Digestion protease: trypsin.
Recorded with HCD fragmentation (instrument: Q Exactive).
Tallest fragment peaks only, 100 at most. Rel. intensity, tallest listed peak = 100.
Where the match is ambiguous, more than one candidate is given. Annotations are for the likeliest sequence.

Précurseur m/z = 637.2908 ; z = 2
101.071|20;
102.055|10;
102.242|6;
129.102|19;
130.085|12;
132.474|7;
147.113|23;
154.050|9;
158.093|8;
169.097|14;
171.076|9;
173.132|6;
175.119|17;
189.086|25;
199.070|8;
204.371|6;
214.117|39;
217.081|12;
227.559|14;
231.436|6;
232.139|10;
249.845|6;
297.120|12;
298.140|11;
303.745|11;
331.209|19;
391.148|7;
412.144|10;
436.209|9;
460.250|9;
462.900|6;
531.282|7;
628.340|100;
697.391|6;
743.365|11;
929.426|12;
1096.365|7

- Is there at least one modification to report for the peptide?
  No modification to report.

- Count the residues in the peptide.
  Number of residues: 12.

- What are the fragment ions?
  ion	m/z
y1	175.119
y2	232.139
y3	331.209
y4	460.250
y5	531.282
y6	628.340
y7	743.365
y9	929.426
b2	217.081
y1-NH3	158.093
b2-H2O	199.070
a2	189.086
internal-PA	169.097
internal-PAE	298.140
imm(Q)	101.071
imm(E)	102.055

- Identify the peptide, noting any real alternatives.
  SEQGEDPAEVGR (prob. 0.90)

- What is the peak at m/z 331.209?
  The signal at m/z 331.209 is annotated y3: the last 3 residues (VGR), charge 1+.

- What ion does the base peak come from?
  m/z 628.340 corresponds to y6, i.e. the last 6 residues (PAEVGR), charge 1+.

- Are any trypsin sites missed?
  None were missed.